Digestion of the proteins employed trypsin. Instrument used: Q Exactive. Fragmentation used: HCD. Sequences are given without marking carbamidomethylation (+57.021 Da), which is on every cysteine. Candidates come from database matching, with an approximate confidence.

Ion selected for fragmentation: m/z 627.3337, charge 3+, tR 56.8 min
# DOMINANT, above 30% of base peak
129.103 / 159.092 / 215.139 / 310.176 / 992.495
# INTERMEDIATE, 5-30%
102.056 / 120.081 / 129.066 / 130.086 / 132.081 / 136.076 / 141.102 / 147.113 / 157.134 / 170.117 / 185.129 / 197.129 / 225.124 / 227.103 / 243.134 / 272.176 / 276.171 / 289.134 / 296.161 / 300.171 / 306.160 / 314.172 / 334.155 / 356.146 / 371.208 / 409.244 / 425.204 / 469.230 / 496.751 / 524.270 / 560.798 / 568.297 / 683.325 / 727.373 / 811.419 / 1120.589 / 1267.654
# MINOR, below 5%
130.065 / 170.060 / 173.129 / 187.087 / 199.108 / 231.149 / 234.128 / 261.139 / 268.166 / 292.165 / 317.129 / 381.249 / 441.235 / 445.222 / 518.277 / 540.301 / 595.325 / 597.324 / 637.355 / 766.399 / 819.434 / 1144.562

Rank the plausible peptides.
EIALWFKPEELVDYK, 0.99

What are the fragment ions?
a1 (102.056); imm F (120.081); y1-H2O (129.103); y1-NH3 (130.086); imm Y (136.076); y1 (147.113); int IA-CO (157.134); imm W (159.092); int IA (185.129); int PE-CO (199.108); a2 (215.139); b2-H2O (225.124); int PE (227.103); b2 (243.134); int LW-CO (272.176); int FK (276.171); y2-H2O (292.165); b3-H2O (296.161); int LW (300.171); int WF-CO (306.160); y2 (310.176); b3 (314.172); int WF (334.155); int PEE (356.146); int ALW (371.208); b4-H2O (409.244); y3 (425.204); int PEEL (469.230); y8++ (496.751); int ALWF (518.277); y4 (524.270); y9++ (560.798); int PEELV (568.297); b5-H2O (595.325); y5 (637.355); int PEELVD (683.325); y11++ (727.373); y6 (766.399); y13++ (819.434); y8 (992.495); y9 (1120.589); y10 (1267.654)

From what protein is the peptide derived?
Nucleoside diphosphate kinase (BOX15_Mlig008873g3, A0A267FLE0), residues 134 to 148; number of other genes with the same peptide: 1.

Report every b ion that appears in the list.
b2 and b3.

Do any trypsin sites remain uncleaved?
None present.